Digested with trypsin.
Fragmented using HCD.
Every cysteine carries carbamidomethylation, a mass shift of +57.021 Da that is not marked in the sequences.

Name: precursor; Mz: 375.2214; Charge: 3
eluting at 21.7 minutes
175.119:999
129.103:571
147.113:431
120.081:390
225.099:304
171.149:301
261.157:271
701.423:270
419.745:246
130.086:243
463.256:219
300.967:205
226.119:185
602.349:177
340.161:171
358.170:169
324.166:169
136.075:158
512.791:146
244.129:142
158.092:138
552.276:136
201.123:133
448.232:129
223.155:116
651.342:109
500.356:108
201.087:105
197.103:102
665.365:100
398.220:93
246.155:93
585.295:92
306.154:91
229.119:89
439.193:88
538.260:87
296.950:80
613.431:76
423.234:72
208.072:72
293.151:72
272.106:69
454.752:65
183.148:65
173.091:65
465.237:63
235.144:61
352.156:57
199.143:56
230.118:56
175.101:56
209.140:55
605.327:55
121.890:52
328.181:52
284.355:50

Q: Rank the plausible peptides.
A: VVSHVDILNK
Estimated confidence: confident

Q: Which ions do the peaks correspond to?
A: [(147.113, "y1 +K"), (261.157, "y2 +N"), (602.349, "y5 +DIL"), (701.423, "y6 +V"), (419.745, "y7++ +H"), (463.256, "y8++ +S"), (512.791, "y9++ +V"), (199.143, "b2 +VV"), (423.234, "b4 +SH"), (129.103, "y1-H2O"), (130.086, "y1-NH3"), (244.129, "y2-NH3"), (454.752, "y8-NH3++"), (171.149, "a2"), (306.154, "internal VSH-H2O"), (324.166, "internal VSH"), (439.193, "internal SHVD")]

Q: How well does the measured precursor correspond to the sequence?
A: m/z (calc) = 375.2205; error = +2.4 ppm.